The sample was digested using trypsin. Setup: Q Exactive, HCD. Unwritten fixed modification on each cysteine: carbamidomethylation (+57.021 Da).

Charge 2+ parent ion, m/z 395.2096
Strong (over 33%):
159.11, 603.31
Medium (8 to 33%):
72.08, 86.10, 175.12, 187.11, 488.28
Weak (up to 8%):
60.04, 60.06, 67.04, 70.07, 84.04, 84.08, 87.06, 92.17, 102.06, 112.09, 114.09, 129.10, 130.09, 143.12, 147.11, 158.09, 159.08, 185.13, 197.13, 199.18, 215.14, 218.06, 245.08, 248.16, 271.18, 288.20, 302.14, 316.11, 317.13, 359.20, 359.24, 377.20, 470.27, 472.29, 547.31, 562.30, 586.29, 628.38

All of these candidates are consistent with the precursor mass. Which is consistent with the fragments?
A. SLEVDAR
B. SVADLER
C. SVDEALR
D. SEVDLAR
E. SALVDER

C, i.e. SVDEALR. The b and y ions that match come to 1 for A, 3 for B, 7 for C, 2 for D and 2 for E.

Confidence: confident, 99%
Annotation: 60.04 is a1, 72.08 is imm(V), 84.04 is imm(E-H2O), 86.10 is imm(L/I), 102.06 is imm(E), 112.09 is imm(R-NH3), 158.09 is y1-NH3, 159.11 is a2, 175.12 is y1, 185.13 is internal AL, 187.11 is b2, 245.08 is internal DE, 271.18 is y2-NH3, 288.20 is y2, 302.14 is b3, 316.11 is internal DEA, 359.24 is y3, 470.27 is y4-H2O, 488.28 is y4, 603.31 is y5